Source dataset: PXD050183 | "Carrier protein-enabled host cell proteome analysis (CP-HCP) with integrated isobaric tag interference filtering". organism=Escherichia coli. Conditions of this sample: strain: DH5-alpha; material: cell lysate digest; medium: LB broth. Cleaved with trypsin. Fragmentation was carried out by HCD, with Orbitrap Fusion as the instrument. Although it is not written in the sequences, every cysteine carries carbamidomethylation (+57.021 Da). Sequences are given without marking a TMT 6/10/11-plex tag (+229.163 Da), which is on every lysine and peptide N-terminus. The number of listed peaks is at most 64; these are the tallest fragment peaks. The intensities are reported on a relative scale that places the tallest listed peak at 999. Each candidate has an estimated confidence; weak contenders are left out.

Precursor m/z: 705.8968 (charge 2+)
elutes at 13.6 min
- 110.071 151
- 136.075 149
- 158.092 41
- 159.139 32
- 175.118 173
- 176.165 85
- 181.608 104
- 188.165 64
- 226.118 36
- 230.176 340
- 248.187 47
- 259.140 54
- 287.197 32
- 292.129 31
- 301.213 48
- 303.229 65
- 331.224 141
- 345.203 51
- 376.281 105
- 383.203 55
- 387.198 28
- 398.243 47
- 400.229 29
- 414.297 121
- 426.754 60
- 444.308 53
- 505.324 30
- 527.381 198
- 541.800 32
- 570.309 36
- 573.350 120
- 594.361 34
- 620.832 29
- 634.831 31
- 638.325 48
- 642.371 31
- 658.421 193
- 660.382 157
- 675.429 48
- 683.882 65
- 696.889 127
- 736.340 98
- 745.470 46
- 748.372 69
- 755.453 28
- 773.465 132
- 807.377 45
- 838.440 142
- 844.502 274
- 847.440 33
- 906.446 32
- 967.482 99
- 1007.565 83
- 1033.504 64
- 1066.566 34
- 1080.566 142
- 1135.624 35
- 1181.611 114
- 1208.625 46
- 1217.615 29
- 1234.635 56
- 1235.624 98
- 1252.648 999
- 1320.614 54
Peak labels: y1 +R 175.118 | y5 638.325 | y7 +SI 838.440 | y8 +E 967.482 | y9 +L 1080.566 | b1 +T 331.224 | b2 +L 444.308 | b3 +E 573.350 | b4 +S 660.382 | b5 +I 773.465 | b6 +A 844.502 | b7 +Y 1007.565 | b8 +Q 1135.624 | y1-NH3 158.092 | y2-NH3 259.140 | y3-NH3 387.198 | b4-H2O 642.371 | b5-H2O 755.453 | a1 303.229 | a5 745.470 | p-H2O++ 696.889 | imm(Y) 136.075
What it could be:
1) TLESIAYQTR 0.99
Modified residues: only the fixed ones | Elemental formula: C59[13C]4H104N15[15N]O20 | Precursor error: +5.2 ppm | Cleavages seen: 9 of 9 | Source protein: Glycerol kinase (glpK, P0A6F4) | Residues: 381-390 | Species: Escherichia coli | Termini: one end was not made by the enzyme | Residues the ladder does not order: none